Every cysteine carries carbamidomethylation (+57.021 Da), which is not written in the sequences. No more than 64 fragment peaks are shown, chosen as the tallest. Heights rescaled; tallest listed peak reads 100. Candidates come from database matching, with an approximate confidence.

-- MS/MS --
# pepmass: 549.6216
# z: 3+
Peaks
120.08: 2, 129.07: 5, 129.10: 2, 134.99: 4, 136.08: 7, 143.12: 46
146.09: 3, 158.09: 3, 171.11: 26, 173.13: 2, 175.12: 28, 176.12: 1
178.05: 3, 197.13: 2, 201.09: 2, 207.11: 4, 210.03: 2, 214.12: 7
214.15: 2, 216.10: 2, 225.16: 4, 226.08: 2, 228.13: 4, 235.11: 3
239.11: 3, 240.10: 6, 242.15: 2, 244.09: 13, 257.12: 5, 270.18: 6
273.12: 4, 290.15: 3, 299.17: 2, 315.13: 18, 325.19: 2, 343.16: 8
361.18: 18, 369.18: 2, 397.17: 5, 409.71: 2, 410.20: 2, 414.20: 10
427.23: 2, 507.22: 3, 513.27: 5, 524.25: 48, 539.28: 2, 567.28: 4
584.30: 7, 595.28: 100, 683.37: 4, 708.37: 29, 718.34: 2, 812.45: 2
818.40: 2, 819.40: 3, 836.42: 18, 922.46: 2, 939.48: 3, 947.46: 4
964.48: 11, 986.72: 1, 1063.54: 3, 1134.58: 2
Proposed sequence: GIVNEAVQQIAYADR (firm)
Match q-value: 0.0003
From protein: CobW C-terminal domain-containing protein (LOC100836558, I1IDJ6)
Protein positions: 228-242
Species: Brachypodium distachyon
Neutral mass: 1645.843 Da
Order not shown by the fragments: G1-I2, N4-E5
Matched peaks: 136.08 is Imm-Y | 143.12 is a2 | 158.09 is y1-NH3 | 171.11 is b2 | 175.12 is y1 | 201.09 is internal EA | 207.11 is internal AY-CO | 214.12 is internal VN | 214.15 is internal QI-CO | 216.10 is internal NE-CO | 226.08 is internal NE-H2O | 228.13 is internal VQ | 235.11 is internal AY | 242.15 is internal QI | 244.09 is internal NE | 257.12 is internal QQ | 270.18 is b3 | 273.12 is y2-NH3 | 290.15 is y2 | 299.17 is internal AVQ | 315.13 is internal NEA | 343.16 is internal VNE | 361.18 is y3 | 409.71 is y7-H2O²⁺ | 410.20 is y7-NH3²⁺ | 414.20 is internal VNEA | 427.23 is internal AVQQ | 507.22 is y4-NH3 | 513.27 is b5 | 524.25 is y4 | 567.28 is b6-NH3 | 584.30 is b6 | 595.28 is y5 | 683.37 is b7 | 708.37 is y6 | 819.40 is y7-NH3 | 836.42 is y7 | 922.46 is b9-NH3 | 939.48 is b9 | 947.46 is y8-NH3 | 964.48 is y8 | 1063.54 is y9 | 1134.58 is y10

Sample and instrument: Sample species: Brachypodium distachyon. Sample details: material: leaf; health: healthy; extract: co-immunoprecipitation eluate, in-gel trypsin digest. Cleaved with trypsin. Data acquired on Q Exactive HF. Multiply charged fragments may be listed at their singly charged m/z, since the data were charge-deconvoluted.